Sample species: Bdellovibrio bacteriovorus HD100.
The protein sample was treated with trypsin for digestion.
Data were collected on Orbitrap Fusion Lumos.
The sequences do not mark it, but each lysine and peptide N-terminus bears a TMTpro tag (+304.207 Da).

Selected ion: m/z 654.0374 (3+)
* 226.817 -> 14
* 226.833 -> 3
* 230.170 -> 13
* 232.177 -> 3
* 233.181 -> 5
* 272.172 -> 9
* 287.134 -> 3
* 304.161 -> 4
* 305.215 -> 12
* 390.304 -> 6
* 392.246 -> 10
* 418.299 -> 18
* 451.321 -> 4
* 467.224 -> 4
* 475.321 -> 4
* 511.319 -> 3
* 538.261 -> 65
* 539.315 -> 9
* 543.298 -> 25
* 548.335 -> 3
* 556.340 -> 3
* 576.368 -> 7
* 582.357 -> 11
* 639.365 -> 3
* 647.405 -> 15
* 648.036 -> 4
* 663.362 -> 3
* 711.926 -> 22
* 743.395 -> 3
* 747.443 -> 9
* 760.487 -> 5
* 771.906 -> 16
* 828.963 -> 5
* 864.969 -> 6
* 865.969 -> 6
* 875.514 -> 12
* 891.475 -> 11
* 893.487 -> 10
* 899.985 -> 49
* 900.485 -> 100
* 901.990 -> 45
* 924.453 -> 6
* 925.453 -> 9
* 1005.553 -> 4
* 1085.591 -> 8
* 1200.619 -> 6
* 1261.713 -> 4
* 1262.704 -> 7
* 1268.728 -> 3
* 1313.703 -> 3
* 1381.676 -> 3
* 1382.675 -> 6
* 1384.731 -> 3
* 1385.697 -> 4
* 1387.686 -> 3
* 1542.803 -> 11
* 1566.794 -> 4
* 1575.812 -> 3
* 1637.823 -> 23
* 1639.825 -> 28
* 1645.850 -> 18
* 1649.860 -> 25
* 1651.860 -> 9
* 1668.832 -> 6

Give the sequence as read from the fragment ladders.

The 3+ precursor ion, m/z 654.0374, has neutral mass 1959.090 Da.

From a start of water plus a proton (19.018), the y ions read from the C-terminal end:
y2 304.161: +285.143 = a mass that would fit E + R, or V + W
y3 467.224: +163.063 = Y
y4 538.261: +71.037 = A
y6 1085.591: +547.330 = a mass that would fit D + K(+304.21)
y7 1200.619: +115.028 = D
y8 1313.703: +113.084 = L/I
y9 1384.731: +71.028 = A
y11 1542.803: +158.072 = a mass that would fit A + S, or G + T
Difference between MH+ and the last y ion: 417.29 = L/I with the terminal +304.21

b ions: N-terminus first, starting mass one proton (1.007):
b1 418.299: +417.292 = L/I with the terminal +304.21
b2 475.321: +57.022 = G
b3 576.368: +101.047 = T
b4 647.405: +71.037 = A
b5 760.487: +113.082 = L/I
b6 875.514: +115.027 = D

Combined: LGTALD[547.330]AY[285.143]. These steps give only the mass of each gap. L is written for L/I.

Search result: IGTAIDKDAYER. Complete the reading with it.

547.330: K[+304.2071]D, 547.329 by calculation
285.143: ER, 285.144 by calculation
Total: 1959.092 Da calculated, 1959.090 Da from the precursor.

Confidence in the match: 0.99
Assigned peaks:
m/z 304.161: y2
m/z 467.224: y3
m/z 538.261: y4
m/z 1085.591: y6
m/z 543.298: y6^2
m/z 1200.619: y7
m/z 1313.703: y8
m/z 1384.731: y9
m/z 743.395: y10^2
m/z 1542.803: y11
m/z 771.906: y11^2
m/z 418.299: b1
m/z 475.321: b2
m/z 576.368: b3
m/z 647.405: b4
m/z 760.487: b5
m/z 875.514: b6
m/z 711.926: b8^2
m/z 747.443: b9^2
m/z 287.134: y2-NH3
m/z 390.304: a1
m/z 648.036: parent-H2O^3
m/z 663.362: internal DKD
m/z 305.215: intact tag